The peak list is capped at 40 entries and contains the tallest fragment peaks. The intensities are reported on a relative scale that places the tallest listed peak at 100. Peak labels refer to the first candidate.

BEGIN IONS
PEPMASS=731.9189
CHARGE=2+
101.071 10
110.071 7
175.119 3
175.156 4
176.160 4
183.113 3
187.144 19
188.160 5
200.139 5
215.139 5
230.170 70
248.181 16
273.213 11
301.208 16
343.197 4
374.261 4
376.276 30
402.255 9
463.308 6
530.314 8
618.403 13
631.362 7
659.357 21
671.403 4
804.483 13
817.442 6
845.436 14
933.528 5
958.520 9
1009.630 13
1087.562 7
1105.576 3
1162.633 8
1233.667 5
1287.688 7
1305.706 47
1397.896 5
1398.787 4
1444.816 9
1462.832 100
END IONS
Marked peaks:
m/z 376.28: y1 +K(tmt)
m/z 618.40: y3 +LE
m/z 804.48: y4 +W
m/z 933.53: y5 +E
m/z 1162.63: y7 +TQ
m/z 301.21: b1 +(tmt)-A
m/z 402.26: b2 +T
m/z 530.31: b3 +Q
m/z 659.36: b4 +E
m/z 845.44: b5 +W
m/z 958.52: b6 +L
m/z 1087.56: b7 +E
m/z 273.21: a1
m/z 374.26: a2
m/z 631.36: a4
m/z 817.44: a5
m/z 1462.83: parent
m/z 101.07: Q immonium
m/z 230.17: intact tag
Leading candidate: (tmt)-ATQEWLEK(tmt) [0.99]
Modified residues: a TMT 6/10/11-plex tag on the N-terminus and a TMT 6/10/11-plex tag on K8
Mass error: -0.1 ppm
Bond coverage: 7 of 7
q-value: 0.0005
Protein match: Nuclear mitotic apparatus protein 1 (NUMA1, Q14980)
Measured neutral mass: 1461.823 Da

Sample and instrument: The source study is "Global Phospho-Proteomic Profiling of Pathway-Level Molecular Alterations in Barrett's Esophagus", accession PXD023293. This one is from Homo sapiens. Sample conditions: material: esophageal biopsy; multiplexed: Barrett's esophagus, paired adjacent normal and non-Barrett's control biopsies. The proteins were cleaved with trypsin. Spectrometer: Q Exactive HF-X. Fragment m/z values are singly charged equivalents where a charge could be assigned, and as recorded otherwise.